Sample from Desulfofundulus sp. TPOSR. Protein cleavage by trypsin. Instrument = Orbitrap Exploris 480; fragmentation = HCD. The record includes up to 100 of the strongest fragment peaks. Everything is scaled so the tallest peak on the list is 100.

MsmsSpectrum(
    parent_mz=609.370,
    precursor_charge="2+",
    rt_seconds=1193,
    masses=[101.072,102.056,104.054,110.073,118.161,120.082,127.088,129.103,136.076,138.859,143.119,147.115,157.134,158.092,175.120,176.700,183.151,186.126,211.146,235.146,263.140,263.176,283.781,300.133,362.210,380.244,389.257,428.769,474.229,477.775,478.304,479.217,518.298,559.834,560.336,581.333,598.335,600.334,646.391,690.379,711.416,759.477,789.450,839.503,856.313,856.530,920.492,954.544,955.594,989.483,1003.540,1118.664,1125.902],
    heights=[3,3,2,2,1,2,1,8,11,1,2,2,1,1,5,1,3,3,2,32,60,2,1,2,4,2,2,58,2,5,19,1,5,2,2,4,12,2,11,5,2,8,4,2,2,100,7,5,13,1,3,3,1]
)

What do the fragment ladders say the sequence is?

A neutral mass of 1216.725 Da follows from the precursor at m/z 609.370 with charge 2+.

Reading the y ions from the C-terminus, with water plus a proton (19.018) as the start:
y1 175.120: +156.102 = R
y3 389.257: +214.137 = a gap that may be L/I + T (this step gives no order)
y4 518.298: +129.041 = E
y5 646.391: +128.093 = K
y6 759.477: +113.086 = L/I
y7 856.530: +97.053 = P
y8 955.594: +99.064 = V
y9 1118.664: +163.070 = Y
Final y -> MH+: 99.07 = V

b ions read from the N-terminal end; the starting point is a proton (1.007):
b2 263.140: +262.133 = a gap that may be V + Y (this step gives no order)
b3 362.210: +99.070 = V

Putting the steps together: VYVPLKE{214.137}R. This is not a full sequence. I and L are not distinguished.

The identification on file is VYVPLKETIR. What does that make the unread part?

The gap of 214.137 is TI, calculated 214.132.
Its calculated mass is 1216.718 Da, and the precursor gives 1216.725.

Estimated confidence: secure, 99%
Peak annotations: 175.120 y1, 389.257 y3, 518.298 y4, 646.391 y5, 759.477 y6, 380.244 y6^2, 856.530 y7, 428.769 y7^2, 955.594 y8, 478.304 y8^2, 1118.664 y9, 559.834 y9^2, 263.140 b2, 362.210 b3, 158.092 y1-NH3, 839.503 y7-NH3, 235.146 a2, 183.151 int(PL-CO), 211.146 int(PL), 102.056 imm. E, 136.076 imm. Y, 560.336 y9^2 M+1